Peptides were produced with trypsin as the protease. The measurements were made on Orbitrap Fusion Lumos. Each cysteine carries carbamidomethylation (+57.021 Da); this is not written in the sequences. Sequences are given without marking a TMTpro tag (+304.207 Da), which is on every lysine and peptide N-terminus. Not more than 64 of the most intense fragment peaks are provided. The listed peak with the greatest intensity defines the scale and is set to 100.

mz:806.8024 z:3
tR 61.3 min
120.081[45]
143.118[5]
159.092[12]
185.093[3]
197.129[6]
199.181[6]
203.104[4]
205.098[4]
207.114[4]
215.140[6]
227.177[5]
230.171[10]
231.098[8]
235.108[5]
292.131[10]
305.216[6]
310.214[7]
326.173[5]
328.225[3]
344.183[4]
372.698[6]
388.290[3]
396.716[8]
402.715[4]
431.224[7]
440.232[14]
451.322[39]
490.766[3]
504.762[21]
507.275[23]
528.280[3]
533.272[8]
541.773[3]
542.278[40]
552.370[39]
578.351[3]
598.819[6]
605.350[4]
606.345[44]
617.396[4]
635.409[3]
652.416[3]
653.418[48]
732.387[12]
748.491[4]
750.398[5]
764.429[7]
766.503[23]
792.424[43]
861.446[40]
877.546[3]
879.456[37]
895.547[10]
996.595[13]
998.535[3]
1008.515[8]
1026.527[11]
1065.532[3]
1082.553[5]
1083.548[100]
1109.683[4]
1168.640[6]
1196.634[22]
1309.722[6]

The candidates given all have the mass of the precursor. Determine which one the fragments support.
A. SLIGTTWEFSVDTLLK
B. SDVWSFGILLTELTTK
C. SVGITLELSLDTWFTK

SDVWSFGILLTELTTK, labeled B.

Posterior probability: 0.99
Fragment assignments:
mz,ion
120.081,imm. F
159.092,imm. W
185.093,int TT-H2O
197.129,int LT-H2O
199.181,int IL-CO
203.104,int TT
205.098,int FG
207.114,int SF-CO
215.140,int LT
227.177,int IL
231.098,int TE
235.108,int SF
292.131,int SFG
305.216,cleaved tag
310.214,int LLT-H2O
326.173,int LTE-H2O
328.225,int LLT
344.183,int LTE
451.322,y1+
507.275,b2+
552.370,y2+
578.351,a3+
606.345,b3+
635.409,y3-H2O+
653.418,y3+
748.491,y4-H2O+
764.429,a4+
766.503,y4+
792.424,b4+
861.446,b5-H2O+
879.456,b5+
895.547,y5+
996.595,y6+
998.535,a6+
1008.515,b6-H2O+
1026.527,b6+
1065.532,b7-H2O+
1083.548,b7+
1109.683,y7+
1168.640,a8+
1196.634,b8+
1309.722,b9+